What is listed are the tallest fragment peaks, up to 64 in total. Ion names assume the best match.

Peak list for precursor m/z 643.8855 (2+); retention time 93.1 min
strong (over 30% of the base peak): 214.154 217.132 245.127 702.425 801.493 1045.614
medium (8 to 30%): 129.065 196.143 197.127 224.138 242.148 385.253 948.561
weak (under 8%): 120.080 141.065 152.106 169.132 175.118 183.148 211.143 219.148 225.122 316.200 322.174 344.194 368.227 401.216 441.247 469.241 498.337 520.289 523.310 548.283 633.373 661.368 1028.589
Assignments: 175.118 [y1 +R], 385.253 [y3 +PI], 498.337 [y4 +L], 702.425 [y6 +GF], 801.493 [y7 +V], 948.561 [y8 +F], 1045.614 [y9 +P], 523.310 [y9^2+], 242.148 [b2 +QI], 368.227 [y3-NH3], 1028.589 [y9-NH3], 224.138 [b2-H2O], 225.122 [b2-NH3], 322.174 [b3-NH3], 469.241 [b4-NH3], 214.154 [a2], 183.148 [int(IP-CO)], 211.143 [int(IP)], 217.132 [int(PF-CO)], 245.127 [int(PF)], 344.194 [int(PFV)], 401.216 [int(PFVG)], 548.283 [int(PFVGF)], 661.368 [int(PFVGFL)], 120.080 [F immonium]
Interpretation: QIPFVGFLPIR
Confidence in the match: 0.99
Formula: C64H99N15O13
Error: +1.4 ppm
Intensity explained: 82%
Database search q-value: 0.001
From protein: Dolichyl-diphosphooligosaccharide--protein glycosyltransferase subunit STT3 (STT3, P39007)
Position in protein: 252-262
Organism: Saccharomyces cerevisiae
Precursor neutral mass: 1285.756 Da
Cleavage: one end was not made by the enzyme

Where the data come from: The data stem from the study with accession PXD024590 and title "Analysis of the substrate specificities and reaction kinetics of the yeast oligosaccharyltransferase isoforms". The sample was sourced from Saccharomyces cerevisiae. The study compares the two isoforms of the yeast oligosaccharyltransferase complex, containing either Ost3p or Ost6p, purified from engineered strains that express only one isoform. Mass spectrometry of the purified complexes measured glycosylation site occupancy (after EndoH treatment) and site-specific glycan profiles on the complex glycoproteins Stt3p, Wbp1p and Ost1p. Kinetic assays with synthetic peptides and lipid-linked oligosaccharides were done separately by UPLC. Sample details: strain: BY4742 derivative; material: purified oligosaccharyltransferase complex; genotype: OST3 complex only (ost6 deletion, OST3 overexpression, OST4-1D4 tag); extract: tryptic peptides, EndoH deglycosylated. Proteins were digested with trypsin. The fragmentation method was HCD, and the measurements were made on Q Exactive.